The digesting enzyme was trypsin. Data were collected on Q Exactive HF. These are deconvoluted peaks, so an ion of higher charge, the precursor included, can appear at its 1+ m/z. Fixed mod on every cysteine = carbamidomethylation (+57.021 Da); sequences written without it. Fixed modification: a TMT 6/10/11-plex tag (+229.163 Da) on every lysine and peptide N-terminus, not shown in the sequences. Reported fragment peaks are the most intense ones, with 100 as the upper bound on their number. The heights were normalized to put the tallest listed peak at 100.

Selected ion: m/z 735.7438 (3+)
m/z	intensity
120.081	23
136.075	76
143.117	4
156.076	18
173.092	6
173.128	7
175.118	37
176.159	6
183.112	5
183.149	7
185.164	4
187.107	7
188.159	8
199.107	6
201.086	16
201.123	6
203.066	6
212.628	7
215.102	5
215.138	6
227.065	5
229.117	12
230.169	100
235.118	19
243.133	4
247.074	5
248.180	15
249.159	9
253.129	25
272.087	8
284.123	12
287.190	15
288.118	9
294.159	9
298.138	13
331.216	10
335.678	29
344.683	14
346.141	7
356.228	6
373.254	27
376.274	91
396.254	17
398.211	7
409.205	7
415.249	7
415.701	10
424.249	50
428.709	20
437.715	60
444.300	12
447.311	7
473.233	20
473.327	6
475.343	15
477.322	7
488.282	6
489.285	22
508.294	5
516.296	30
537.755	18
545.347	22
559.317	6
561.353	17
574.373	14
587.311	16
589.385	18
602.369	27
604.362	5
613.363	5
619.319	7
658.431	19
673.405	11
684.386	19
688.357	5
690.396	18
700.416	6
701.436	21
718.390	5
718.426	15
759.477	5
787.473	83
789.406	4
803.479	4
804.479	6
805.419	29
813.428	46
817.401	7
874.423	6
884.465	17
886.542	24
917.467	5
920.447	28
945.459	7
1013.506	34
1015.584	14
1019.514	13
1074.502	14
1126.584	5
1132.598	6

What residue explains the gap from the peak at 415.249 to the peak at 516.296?
For a gap of 101.047, the match is threonine (T), with residue mass 101.048.

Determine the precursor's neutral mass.
Subtract 1.00728 from the m/z and multiply the result by 3: 2204.210 Da.

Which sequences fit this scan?
1) GQTPAEAELLYLENAK, 99%

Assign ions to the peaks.
y1	376.274
y2	447.311
y3	561.353
y4	690.396
y5	803.479
b1	287.190
b2	415.249
b3	516.296
b5	684.386
b6	813.428
b7	884.465
b8	1013.506
b9	1126.584
int. PAE	298.138
immonium Y	136.075
cleaved tag	230.169

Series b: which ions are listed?
b1, b2, b3, b5, b6, b7, b8 and b9.